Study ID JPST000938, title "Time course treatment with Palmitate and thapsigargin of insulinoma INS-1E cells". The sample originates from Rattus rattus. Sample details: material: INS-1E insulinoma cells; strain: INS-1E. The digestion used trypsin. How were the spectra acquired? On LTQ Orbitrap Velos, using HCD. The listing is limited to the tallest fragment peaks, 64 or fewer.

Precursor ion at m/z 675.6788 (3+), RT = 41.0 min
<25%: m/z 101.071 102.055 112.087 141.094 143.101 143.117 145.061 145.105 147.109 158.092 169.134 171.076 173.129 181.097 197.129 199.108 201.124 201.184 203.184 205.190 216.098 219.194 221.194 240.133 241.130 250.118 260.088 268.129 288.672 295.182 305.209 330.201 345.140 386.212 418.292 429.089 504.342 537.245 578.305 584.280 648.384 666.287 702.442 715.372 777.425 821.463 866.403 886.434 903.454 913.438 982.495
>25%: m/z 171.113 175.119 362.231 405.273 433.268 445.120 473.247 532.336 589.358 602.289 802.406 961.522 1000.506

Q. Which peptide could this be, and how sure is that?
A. (+304.21)-GAVGLSGDPTSLESQM(+15.99)R
Chance of being right: 99%

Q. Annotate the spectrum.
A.
  101.071 imm(Q)
  102.055 imm(E)
  112.087 imm(R-NH3)
  158.092 y1-NH3
  175.119 y1
  260.088 int SGD
  305.209 intact tag
  345.140 int ESQ
  362.231 b1
  386.212 y3-CH4SO
  405.273 a2
  433.268 b2
  473.247 y4-CH4SO
  504.342 a3
  532.336 b3
  537.245 y4
  589.358 b4
  602.289 y5-CH4SO
  666.287 y5
  702.442 b5
  715.372 y6-CH4SO
  802.406 y7-CH4SO
  866.403 y7
  903.454 y8-CH4SO
  961.522 b8
  1000.506 y9-CH4SO

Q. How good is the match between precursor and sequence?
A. Referenced to the computed m/z of 675.6790, the error is -0.3 ppm.

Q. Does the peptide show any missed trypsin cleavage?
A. No, none.

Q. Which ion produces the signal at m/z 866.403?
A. Ion y7 is the peak at m/z 866.403: the last 7 residues (SLESQMR), charge 1+.

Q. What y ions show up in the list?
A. y1, y4, y5 and y7.